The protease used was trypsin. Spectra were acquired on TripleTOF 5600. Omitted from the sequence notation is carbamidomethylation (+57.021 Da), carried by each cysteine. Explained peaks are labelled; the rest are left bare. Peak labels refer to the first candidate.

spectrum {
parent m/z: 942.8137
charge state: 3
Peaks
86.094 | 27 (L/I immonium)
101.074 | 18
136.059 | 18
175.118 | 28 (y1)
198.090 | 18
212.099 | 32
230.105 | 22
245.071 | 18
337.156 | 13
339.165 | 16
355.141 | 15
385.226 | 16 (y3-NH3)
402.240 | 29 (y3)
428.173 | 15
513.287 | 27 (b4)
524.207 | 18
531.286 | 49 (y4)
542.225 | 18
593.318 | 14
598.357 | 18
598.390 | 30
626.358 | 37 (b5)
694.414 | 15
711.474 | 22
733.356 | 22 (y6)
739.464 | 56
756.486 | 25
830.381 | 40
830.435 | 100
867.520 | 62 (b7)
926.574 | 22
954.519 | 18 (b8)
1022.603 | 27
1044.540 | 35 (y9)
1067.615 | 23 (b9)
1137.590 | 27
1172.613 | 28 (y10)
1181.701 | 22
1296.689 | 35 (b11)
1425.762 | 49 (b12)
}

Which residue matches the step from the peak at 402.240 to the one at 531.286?
The two peaks differ by 129.046; this matches glutamate (E), residue mass 129.043.

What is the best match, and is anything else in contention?
RLENLLQSINDEQTQTLPSDELNR, probability 99%